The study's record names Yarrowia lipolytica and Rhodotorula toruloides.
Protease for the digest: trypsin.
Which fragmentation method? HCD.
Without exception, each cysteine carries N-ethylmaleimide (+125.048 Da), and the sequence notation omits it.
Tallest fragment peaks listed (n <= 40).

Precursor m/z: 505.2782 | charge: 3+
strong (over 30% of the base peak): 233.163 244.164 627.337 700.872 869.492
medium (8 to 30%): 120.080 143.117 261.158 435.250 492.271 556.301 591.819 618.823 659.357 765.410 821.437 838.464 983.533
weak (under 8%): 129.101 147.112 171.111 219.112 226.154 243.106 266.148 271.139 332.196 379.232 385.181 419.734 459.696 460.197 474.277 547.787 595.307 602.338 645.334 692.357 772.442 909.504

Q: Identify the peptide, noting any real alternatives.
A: IFAAQNPLGQGGGRK, probability 0.99

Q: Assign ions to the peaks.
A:
120.080: Imm-F
129.101: y1-H2O
143.117: int(LG-CO)
147.112: y1
171.111: int(LG)
219.112: int(FA)
233.163: a2
243.106: int(QN)
261.158: b2
271.139: int(AAQ)
332.196: b3
385.181: int(AAQN)
435.250: y9++
474.277: y5
492.271: y10++
547.787: y11-NH3++
556.301: y11++
591.819: y12++
602.338: y6
618.823: y13-NH3++
627.337: y13++
645.334: b6
659.357: y7
692.357: y14-NH3++
700.872: y14++
772.442: y8
869.492: y9
983.533: y10

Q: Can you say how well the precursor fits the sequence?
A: Theory gives m/z 505.2793; the error is then -2.2 ppm.

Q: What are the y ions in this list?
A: y1, y5, y6, y7, y8, y9, y10, y11, y12, y13 and y14.